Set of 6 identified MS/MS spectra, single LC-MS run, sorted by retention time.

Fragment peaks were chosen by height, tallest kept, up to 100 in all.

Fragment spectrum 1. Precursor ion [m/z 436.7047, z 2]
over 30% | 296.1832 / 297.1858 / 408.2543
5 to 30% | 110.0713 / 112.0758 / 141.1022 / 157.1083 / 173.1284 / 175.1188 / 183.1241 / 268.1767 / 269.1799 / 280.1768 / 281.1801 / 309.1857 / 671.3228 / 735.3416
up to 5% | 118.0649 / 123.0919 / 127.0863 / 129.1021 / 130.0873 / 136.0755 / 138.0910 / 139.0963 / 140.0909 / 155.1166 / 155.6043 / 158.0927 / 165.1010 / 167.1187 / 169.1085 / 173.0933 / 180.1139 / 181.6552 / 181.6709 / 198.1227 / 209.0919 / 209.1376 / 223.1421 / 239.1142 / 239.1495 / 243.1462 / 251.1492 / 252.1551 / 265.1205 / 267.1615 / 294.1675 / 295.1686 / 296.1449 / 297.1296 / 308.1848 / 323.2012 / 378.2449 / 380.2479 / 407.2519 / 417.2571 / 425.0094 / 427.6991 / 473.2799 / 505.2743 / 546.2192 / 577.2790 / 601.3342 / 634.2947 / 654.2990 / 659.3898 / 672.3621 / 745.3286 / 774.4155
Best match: HTSEGWR (0.85)
Modified residues: none
Calculated monoisotopic mass: 871.3937 Da
Annotation:
175.1188 y1
634.2947 y5
735.3416 y6
239.1142 b2
157.1083 y1-H2O
158.0927 y1-NH3
427.6991 prec-H2O++
110.0713 immonium H

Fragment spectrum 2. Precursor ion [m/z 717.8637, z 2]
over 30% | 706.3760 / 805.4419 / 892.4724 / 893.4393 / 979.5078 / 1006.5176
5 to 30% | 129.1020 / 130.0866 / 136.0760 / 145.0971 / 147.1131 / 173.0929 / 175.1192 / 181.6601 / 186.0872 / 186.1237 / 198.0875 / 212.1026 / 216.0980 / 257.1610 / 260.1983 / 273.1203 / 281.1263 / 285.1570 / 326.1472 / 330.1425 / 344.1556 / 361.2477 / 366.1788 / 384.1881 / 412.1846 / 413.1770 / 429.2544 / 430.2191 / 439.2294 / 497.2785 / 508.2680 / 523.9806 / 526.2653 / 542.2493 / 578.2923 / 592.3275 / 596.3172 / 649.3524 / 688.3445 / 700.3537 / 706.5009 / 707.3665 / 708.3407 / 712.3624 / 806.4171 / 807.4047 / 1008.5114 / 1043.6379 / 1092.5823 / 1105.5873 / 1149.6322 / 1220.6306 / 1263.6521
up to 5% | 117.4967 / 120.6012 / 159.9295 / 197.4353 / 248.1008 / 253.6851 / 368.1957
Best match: GSANVISVESQSTR (0.90)
Modified residues: none
Calculated monoisotopic mass: 1433.7110 Da
Annotation:
175.1192 y1
578.2923 y5
893.4393 y8
1006.5176 y9
1105.5873 y10
216.0980 b3
330.1425 b4
198.0875 b3-H2O
412.1846 b5-NH3
273.1203 int. SAN
285.1570 int. ANV

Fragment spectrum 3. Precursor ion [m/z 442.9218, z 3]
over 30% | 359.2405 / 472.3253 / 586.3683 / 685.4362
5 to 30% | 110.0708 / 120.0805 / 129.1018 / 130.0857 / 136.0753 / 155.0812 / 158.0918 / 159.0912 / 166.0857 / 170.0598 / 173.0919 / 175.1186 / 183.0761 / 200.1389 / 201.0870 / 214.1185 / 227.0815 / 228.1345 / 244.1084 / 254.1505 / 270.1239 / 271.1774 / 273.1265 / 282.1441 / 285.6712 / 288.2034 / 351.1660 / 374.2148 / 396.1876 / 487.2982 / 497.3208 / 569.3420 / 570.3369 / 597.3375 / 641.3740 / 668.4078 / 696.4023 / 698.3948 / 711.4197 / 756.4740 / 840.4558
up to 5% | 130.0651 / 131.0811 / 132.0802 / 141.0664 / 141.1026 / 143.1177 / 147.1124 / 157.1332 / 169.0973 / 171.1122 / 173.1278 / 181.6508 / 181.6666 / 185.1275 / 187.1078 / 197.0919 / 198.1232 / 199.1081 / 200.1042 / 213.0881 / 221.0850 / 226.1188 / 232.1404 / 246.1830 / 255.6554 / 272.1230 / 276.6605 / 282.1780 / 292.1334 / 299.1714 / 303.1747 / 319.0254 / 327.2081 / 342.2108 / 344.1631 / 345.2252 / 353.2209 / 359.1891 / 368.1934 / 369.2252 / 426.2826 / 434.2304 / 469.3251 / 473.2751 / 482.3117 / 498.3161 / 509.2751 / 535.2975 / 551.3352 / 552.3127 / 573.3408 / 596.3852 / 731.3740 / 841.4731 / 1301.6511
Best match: RVAVAVDEIAAGR (0.90)
Modified residues: none
Calculated monoisotopic mass: 1325.7415 Da
Annotation:
175.1186 y1
232.1404 y2
303.1747 y3
374.2148 y4
487.2982 y5
731.3740 y7
327.2081 b3
426.2826 b4
497.3208 b5
596.3852 b6
711.4197 b7
840.4558 b8
158.0918 y1-NH3
120.0805 b2-NH3++
469.3251 a5
Apparently also in the isolation window: EAVNLALR (2+, m/z 443.26): b2 201.0870, y2 288.2034, y3 359.2405, y4 472.3253, y5 586.3683, y6 685.4362, y7 756.4740

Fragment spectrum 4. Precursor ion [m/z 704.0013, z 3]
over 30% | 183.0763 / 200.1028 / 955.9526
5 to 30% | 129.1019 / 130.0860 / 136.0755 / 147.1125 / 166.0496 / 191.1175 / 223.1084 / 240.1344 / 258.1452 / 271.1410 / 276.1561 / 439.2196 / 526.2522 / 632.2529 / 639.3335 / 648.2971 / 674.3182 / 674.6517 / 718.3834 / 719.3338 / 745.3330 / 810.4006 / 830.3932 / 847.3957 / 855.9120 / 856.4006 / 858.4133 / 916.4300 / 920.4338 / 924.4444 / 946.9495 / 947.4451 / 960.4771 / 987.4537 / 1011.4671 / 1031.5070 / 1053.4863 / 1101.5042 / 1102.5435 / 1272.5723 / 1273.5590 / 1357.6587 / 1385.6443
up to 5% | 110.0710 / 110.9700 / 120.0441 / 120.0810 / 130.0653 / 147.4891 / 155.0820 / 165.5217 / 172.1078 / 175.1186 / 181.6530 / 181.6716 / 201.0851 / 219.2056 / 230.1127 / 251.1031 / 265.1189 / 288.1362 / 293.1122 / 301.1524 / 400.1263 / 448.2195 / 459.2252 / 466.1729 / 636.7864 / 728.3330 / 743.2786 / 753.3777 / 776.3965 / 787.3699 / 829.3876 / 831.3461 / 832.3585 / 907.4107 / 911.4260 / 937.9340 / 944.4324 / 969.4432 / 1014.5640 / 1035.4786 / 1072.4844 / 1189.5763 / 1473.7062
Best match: AQAEC[Carbamidomethyl]DRLIENGNISYEK (0.99)
Modified residues: carbamidomethylation on C5
Calculated monoisotopic mass: 2108.9797 Da
Annotation:
147.1125 y1
276.1561 y2
439.2196 y3
526.2522 y4
639.3335 y5
753.3777 y6
810.4006 y7
924.4444 y8
1053.4863 y9
718.3834 y12++
855.9120 y14++
920.4338 y15++
955.9526 y16++
200.1028 b2
271.1410 b3
831.3461 b7
944.4324 b8
129.1019 y1-H2O
130.0860 y1-NH3
258.1452 y2-H2O
907.4107 y8-NH3
1035.4786 y9-H2O
847.3957 y14-NH3++
911.4260 y15-H2O++
946.9495 y16-H2O++
947.4451 y16-NH3++
1011.4671 y17-NH3++
183.0763 b2-NH3
172.1078 a2
916.4300 a8
223.1084 int. SY-CO
251.1031 int. SY
265.1189 int. YE-CO
293.1122 int. YE
136.0755 immonium Y
Apparently also in the isolation window: AFSAAIQAGEDTAR (2+, m/z 704.35): y1 175.1186, b5 448.2195, y6 648.2971, y7 719.3338, y9 960.4771, y12 1189.5763

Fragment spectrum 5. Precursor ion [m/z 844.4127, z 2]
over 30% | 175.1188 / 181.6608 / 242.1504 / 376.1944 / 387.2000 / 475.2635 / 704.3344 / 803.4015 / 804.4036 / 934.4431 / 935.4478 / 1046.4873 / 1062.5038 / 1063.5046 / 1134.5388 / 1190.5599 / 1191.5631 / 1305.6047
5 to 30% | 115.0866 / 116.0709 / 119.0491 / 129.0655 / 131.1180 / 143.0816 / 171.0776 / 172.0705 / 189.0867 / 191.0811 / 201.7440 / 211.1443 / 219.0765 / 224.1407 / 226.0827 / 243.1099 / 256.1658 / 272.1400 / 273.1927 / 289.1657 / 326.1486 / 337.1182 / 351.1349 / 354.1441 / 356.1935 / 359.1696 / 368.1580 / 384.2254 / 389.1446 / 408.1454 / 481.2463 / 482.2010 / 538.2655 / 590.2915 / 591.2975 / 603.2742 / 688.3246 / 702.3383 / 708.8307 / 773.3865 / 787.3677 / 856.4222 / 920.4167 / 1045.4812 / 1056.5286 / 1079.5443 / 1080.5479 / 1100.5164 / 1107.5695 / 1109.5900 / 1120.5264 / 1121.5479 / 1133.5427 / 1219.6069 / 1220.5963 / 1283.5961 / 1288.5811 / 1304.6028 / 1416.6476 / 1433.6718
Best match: AALQNGAQMVNDVSGGR (0.99)
Modified residues: none
Calculated monoisotopic mass: 1686.8108 Da
Annotation:
175.1188 y1
289.1657 y3
376.1944 y4
475.2635 y5
590.2915 y6
704.3344 y7
803.4015 y8
934.4431 y9
1062.5038 y10
1133.5427 y11
1190.5599 y12
1304.6028 y13
143.0816 b2
256.1658 b3
384.2254 b4
359.1696 y4-NH3
1045.4812 y10-NH3
481.2463 b5-NH3
538.2655 b6-NH3
115.0866 a2
243.1099 int. NGA
356.1935 int. LQN
804.4036 y8 M+1
1046.4873 y10-NH3 M+1

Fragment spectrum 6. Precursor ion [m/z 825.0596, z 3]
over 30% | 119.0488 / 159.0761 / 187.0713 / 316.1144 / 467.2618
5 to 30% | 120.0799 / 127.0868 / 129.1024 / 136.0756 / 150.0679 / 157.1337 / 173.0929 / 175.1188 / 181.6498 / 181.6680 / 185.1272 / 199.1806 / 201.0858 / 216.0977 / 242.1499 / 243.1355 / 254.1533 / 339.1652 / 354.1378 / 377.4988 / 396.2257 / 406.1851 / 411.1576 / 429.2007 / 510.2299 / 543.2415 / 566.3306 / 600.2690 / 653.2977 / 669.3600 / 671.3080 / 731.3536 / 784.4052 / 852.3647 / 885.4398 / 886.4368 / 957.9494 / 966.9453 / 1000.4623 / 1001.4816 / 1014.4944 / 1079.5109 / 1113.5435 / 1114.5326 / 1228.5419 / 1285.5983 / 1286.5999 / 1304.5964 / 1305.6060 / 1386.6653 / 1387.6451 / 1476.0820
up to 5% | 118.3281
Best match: DAEILATNTSATGDLDTLAGHC[Carbamidomethyl]AR (0.99)
Modified residues: carbamidomethylation on C22
Calculated monoisotopic mass: 2472.1551 Da
Annotation:
175.1188 y1
406.1851 y3
543.2415 y4
600.2690 y5
671.3080 y6
885.4398 y8
1000.4623 y9
1113.5435 y10
1285.5983 y12
1386.6653 y13
1079.5109 y21++
187.0713 b2
316.1144 b3
429.2007 b4
1114.5326 b22++
957.9494 y19-NH3++
1014.4944 y20-NH3++
159.0761 a2
157.1337 int. LA-CO
173.0929 int. AT
185.1272 int. LA
201.0858 int. AE
216.0977 int. TN
242.1499 int. LAG
243.1355 int. EI
886.4368 y8 M+1
1286.5999 y12 M+1

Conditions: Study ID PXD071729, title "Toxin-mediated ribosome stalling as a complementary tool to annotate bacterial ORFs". Sample from Mycobacterium tuberculosis H37Rv. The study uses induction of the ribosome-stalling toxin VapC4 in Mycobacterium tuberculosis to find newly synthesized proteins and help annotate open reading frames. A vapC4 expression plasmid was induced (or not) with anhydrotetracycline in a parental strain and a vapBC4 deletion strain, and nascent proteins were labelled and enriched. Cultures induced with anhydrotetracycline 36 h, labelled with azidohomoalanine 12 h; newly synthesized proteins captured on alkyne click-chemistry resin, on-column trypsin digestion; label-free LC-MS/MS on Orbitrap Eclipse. Digestion enzyme: trypsin. These spectra were measured on Orbitrap Eclipse.